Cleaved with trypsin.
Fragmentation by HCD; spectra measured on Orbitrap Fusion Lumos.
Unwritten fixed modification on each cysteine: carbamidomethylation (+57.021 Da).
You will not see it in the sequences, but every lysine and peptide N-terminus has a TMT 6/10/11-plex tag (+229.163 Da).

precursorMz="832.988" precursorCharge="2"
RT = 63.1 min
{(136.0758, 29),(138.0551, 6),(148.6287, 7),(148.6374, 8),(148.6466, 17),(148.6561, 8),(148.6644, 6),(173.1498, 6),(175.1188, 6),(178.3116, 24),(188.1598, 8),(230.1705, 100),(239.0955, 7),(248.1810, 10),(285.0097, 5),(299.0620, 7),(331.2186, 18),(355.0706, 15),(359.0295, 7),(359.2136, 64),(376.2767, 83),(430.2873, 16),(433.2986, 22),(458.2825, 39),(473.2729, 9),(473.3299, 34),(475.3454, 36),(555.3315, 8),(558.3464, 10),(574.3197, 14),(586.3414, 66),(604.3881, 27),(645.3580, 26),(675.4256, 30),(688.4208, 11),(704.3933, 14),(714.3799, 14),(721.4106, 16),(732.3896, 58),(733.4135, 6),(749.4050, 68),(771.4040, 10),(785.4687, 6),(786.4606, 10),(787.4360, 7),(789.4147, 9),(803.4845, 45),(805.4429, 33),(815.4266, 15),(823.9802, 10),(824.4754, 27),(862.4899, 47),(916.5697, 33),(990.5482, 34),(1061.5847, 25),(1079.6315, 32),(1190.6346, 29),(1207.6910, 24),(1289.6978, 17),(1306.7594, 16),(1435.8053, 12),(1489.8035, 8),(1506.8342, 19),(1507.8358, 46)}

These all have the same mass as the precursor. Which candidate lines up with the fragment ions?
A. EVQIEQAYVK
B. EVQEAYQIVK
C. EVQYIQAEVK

Answer: C, EVQYIQAEVK. Matching b and y ions: 10 for A, 10 for B and 18 for C.

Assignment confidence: 99%
Annotated peaks: 136.0758 (immonium Y), 230.1705 (cleaved tag), 331.2186 (a1), 359.2136 (b1), 376.2767 (y1), 430.2873 (a2), 458.2825 (b2), 475.3454 (y2), 558.3464 (a3), 586.3414 (b3), 604.3881 (y3), 675.4256 (y4), 721.4106 (a4), 749.4050 (b4), 785.4687 (y5-18), 786.4606 (y5-17), 803.4845 (y5), 823.9802 (precursor-18^2+), 824.4754 (precursor-17^2+), 862.4899 (b5), 916.5697 (y6), 990.5482 (b6), 1061.5847 (b7), 1079.6315 (y7), 1190.6346 (b8), 1207.6910 (y8), 1289.6978 (b9), 1306.7594 (y9)